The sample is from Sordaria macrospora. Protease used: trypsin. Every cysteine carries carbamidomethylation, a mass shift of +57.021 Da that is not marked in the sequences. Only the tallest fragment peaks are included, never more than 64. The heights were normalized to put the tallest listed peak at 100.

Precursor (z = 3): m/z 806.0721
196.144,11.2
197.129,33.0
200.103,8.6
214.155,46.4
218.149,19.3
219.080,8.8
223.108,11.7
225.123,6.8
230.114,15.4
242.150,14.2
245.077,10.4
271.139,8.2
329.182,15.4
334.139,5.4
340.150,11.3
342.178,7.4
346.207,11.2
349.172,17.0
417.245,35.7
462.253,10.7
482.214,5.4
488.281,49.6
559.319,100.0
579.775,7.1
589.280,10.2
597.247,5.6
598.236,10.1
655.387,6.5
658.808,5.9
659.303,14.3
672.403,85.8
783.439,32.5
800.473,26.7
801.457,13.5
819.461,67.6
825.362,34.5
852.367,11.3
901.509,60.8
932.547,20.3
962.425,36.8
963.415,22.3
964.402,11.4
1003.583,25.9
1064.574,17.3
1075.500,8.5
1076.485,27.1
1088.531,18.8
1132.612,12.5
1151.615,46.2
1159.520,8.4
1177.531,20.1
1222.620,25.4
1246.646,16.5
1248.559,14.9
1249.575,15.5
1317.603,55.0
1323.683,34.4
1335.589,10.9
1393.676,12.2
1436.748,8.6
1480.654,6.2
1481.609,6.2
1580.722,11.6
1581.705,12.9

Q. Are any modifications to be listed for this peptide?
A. Nope.

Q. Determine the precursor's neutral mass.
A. With 1.00728 as the proton mass, (m/z − 1.00728) × 3 = 2415.194 Da.

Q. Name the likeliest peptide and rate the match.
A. QLDEEVEHLTASYTQLAAAQAK (99%)

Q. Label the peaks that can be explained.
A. 559.319 y6, 672.403 y7, 901.509 y9, 488.281 y5, 214.155 a2, 1151.615 y11, 962.425 b8-H2O, 417.245 y4, 825.362 b7-H2O, 1323.683 y13, 783.439 y8-NH3, 1076.485 b9-NH3, 963.415 b8-NH3, 1177.531 b10-NH3, 218.149 y2, 1064.574 y10, 230.114 internal TQ, 329.182 a3, 1248.559 b11-NH3, 242.150 b2, 340.150 b3-NH3, 346.207 y3, 1335.589 b12-NH3, 245.077 internal DE, 589.280 b10-NH3++, 598.236 b5-NH3, 200.103 internal AQ, 1075.500 b9-H2O, 271.139 internal AAQ, 342.178 internal AAAQ, 225.123 b2-NH3, 597.247 b5-H2O

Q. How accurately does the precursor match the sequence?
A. Against the calculated m/z of 806.0712, the error is +1.1 ppm.

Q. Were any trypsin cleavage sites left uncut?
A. There are none.

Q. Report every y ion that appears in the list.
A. y2, y3, y4, y5, y6, y7, y9, y10, y11 and y13.